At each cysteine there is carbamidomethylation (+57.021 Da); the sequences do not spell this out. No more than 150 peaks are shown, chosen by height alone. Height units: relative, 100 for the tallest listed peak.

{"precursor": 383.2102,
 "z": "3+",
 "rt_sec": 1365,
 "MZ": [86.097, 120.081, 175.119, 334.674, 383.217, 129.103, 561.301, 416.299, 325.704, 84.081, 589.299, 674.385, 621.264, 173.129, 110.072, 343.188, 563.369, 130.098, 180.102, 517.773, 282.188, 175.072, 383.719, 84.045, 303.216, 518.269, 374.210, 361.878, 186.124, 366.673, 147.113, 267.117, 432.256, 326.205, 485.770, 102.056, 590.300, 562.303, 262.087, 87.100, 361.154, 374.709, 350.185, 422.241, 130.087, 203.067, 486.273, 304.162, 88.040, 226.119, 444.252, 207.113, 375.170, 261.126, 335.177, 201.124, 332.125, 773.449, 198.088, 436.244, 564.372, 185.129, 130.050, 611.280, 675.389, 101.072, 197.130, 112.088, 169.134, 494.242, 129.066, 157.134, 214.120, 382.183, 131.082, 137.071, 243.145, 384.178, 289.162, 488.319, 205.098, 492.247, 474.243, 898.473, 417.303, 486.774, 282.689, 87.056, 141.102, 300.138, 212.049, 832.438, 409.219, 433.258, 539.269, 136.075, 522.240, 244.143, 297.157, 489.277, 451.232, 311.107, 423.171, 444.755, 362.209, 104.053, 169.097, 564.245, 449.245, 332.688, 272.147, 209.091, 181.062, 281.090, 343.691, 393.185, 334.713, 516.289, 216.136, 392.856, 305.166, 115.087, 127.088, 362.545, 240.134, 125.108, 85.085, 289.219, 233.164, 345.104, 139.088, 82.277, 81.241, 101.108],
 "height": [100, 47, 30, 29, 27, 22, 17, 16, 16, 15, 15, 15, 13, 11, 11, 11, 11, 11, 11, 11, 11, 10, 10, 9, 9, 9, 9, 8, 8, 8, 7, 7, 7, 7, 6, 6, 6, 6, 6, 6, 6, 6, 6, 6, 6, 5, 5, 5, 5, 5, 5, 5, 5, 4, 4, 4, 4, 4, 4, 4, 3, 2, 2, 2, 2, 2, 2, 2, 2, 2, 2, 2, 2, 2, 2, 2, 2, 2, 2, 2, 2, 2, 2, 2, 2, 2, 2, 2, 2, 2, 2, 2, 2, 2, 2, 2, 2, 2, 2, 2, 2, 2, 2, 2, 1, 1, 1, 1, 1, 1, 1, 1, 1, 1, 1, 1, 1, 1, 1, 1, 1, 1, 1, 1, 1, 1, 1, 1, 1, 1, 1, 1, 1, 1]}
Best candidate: LM(ox)NVIEKER
Confidence: firm
Modified residues: oxidation on M2
Molecular formula: C48H86N14O16S
Theoretical neutral mass: 1146.6067 Da
Precursor error: +1.8 ppm
Share of listed intensity explained: 36%
Bonds covered: 8 of 8
Protein: Replication factor C subunit 2 (RFC2, P35250)
Taxon: Homo sapiens
Residues the ladder does not order: none
What each peak is:
175.119	y1
304.162	y2
432.256	y3
561.301	y4
674.385	y5
773.449	y6
444.252	y7++
517.773	y8++
261.126	b2
375.170	b3
474.243	b4
272.147	y4-H2O++
485.770	y8-CH4SO++
197.130	b2-CH4SO
361.878	parent-CH4SO+++
361.154	internal M(ox)NV
84.045	imm(E-H2O)
84.081	imm(K-NH3)
86.097	imm(L/I)
87.056	imm(N)
101.108	imm(K)
102.056	imm(E)
104.053	imm(M)
112.088	imm(R-NH3)
85.085	imm(K-NH3) iso1
87.100	imm(L/I) iso1
305.166	y2 iso1
362.209	parent-CH4SO+++ iso1
362.545	parent-CH4SO+++ iso2
433.258	y3 iso1
444.755	y7++ iso1
486.273	y8-CH4SO++ iso1
486.774	y8-CH4SO++ iso2
562.303	y4 iso1
675.389	y5 iso1

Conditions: Derived from Homo sapiens. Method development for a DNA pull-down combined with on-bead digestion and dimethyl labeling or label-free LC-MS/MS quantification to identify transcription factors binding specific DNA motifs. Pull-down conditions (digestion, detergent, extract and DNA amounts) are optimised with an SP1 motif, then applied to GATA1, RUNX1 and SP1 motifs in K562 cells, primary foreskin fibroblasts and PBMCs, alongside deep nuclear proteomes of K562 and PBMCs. Conditions of this sample: treatment: SP1 motif DNA; method: label-free; digestion: trypsin and LysC. The proteins were cleaved with trypsin. Fragmentation | HCD.